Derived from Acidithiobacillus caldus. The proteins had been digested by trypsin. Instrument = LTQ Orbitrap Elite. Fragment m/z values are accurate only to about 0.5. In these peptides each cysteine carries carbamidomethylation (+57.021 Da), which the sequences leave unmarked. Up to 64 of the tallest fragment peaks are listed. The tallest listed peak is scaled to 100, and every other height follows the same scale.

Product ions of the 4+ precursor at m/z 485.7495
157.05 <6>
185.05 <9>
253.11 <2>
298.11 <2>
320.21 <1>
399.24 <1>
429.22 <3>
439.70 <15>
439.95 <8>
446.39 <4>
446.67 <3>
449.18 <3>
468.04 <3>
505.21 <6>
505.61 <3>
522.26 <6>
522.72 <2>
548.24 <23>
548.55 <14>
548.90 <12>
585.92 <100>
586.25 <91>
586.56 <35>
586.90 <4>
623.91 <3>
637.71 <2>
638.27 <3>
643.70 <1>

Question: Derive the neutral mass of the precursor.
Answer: 1938.969 Da, obtained as 4 × (m/z − 1.00728).

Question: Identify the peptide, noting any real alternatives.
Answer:
  ALIEARNEADASMHGARK [99%]

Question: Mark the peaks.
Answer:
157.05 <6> [a(2)]
185.05 <9> [b(2)]
253.11 <2> [none]
298.11 <2> [none]
320.21 <1> [none]
399.24 <1> [none]
429.22 <3> [y(8)++]
439.70 <15> [none]
439.95 <8> [none]
446.39 <4> [none]
446.67 <3> [none]
449.18 <3> [b(8)++]
468.04 <3> [none]
505.21 <6> [none]
505.61 <3> [none]
522.26 <6> [y(10)++]
522.72 <2> [none]
548.24 <23> [y(15)+++]
548.55 <14> [none]
548.90 <12> [none]
585.92 <100> [y(16)+++]
586.25 <91> [none]
586.56 <35> [y(11)++]
586.90 <4> [none]
623.91 <3> [y(17)+++]
637.71 <2> [none]
638.27 <3> [none]
643.70 <1> [none]

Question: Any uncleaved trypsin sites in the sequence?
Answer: No cut occurred after R6 and R17, so the count is 2.

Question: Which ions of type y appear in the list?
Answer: y8, y10, y11, y15, y16 and y17.